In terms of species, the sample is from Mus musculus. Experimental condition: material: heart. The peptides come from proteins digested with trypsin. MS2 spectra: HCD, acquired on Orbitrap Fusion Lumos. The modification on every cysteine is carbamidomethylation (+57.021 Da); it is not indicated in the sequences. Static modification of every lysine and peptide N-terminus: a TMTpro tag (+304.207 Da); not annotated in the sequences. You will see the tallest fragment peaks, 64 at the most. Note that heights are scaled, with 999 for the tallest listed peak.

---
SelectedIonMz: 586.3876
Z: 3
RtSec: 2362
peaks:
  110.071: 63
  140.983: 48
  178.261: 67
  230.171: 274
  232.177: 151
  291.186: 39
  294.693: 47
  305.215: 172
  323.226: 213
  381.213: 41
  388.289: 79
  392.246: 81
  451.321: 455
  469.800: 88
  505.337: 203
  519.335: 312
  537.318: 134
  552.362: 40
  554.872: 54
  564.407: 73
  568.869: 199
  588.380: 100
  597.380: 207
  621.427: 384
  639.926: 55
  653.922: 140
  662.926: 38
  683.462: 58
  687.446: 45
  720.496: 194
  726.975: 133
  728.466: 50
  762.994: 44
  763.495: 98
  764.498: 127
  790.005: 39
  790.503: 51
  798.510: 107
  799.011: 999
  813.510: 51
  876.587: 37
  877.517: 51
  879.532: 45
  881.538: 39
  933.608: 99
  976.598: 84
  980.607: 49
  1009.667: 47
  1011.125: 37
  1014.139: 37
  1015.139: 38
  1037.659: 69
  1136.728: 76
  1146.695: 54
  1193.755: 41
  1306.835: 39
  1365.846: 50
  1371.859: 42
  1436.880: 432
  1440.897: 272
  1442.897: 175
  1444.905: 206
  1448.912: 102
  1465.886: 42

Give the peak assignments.
451.321 y1 | 621.427 y3 | 519.335 b5++ | 597.380 b7++ | 568.869 b6++ | 720.496 y4 | 305.215 tag ion | 653.922 b8++ | 588.380 b7-H2O++ | 933.608 y7 | 469.800 b4++ | 392.246 b1 | 1136.728 b6 | 564.407 y2 | 1037.659 b5 | 683.462 y8++ | 1009.667 a5 | 1193.755 b7 | 1306.835 b8 | 876.587 y6

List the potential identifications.
* SKGGVVGIK, probability 99%

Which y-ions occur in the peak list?
y1, y2, y3, y4, y6, y7 and y8.

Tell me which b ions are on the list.
b1, b4, b5, b6, b7 and b8.